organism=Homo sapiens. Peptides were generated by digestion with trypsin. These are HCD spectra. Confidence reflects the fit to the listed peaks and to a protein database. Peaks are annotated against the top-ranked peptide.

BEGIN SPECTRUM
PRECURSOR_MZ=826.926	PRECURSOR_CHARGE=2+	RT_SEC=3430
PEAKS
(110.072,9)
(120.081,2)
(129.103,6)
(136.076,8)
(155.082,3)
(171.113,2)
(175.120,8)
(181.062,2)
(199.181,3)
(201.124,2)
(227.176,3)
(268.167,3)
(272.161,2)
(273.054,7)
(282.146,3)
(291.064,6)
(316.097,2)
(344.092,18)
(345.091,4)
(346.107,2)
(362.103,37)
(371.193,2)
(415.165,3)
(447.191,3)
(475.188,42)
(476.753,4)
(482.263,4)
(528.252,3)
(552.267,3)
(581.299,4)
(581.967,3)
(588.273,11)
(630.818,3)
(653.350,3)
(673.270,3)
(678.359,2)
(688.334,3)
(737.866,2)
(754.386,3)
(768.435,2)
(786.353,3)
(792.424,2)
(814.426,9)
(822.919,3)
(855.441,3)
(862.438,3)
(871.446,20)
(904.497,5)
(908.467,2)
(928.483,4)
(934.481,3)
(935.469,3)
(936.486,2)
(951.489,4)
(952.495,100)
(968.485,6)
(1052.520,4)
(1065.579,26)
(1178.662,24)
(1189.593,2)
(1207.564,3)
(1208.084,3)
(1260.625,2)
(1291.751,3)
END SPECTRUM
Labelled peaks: 175.120 = y1 +R | 653.350 = y5 | 754.386 = y6 +T | 855.441 = y7 +T | 952.495 = y8 +P | 476.753 = y8++ | 1065.579 = y9 +L | 1178.662 = y10 +L | 1291.751 = y11 +I | 588.273 = b5 | 934.481 = y8-H2O | 935.469 = y8-NH3 | 199.181 = int IL-CO | 227.176 = int IL | 272.161 = int SAI | 371.193 = int PTTA | 136.076 = Imm-Y
Candidate: [Carbamyl]-C[Carbamidomethyl]SAILLPTTAYMLR
Confidence: secure
Next best: none found
PTMs: carbamylation on the N-terminus and carbamidomethylation on C1
Intensity explained: 44%
Bond coverage: 8 of 13
Protein: Probable imidazolonepropionase (AMDHD1, Q96NU7)
Location: 300-313
Species: Homo sapiens
Measured neutral mass: 1651.837 Da
Residues the ladder does not order: C1-A3, A10-L13